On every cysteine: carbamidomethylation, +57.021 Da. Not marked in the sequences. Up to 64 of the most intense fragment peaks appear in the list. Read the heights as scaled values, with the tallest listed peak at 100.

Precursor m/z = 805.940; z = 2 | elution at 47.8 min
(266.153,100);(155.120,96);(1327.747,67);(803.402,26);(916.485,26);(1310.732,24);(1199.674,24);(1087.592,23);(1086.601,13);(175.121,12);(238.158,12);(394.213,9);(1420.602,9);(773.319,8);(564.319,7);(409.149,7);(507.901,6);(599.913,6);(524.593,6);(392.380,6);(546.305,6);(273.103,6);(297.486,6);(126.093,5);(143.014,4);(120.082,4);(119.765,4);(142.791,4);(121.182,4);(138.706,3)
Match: [+42.0106]-LQQLGLLEEEQLR
Estimated confidence: very likely
Calculated monoisotopic mass: 1609.8675 Da
Matched intensity: 54%
Source protein: CD209 antigen (CD209, Q9NNX6)
Residues: 9-21
Taxon: Homo sapiens
Precursor neutral mass: 1609.865 Da
Stretches of unproven order: L1-Q2, G5-L6, E8-L12
Annotation: 175.121 y1; 266.153 b2-18; 394.213 b3-18; 564.319 b5-18; 803.402 y6; 916.485 y7; 1086.601 y9; 1199.674 y10; 1327.747 y11

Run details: The sample was sourced from Homo sapiens. Protease used: trypsin. Fragmentation by HCD.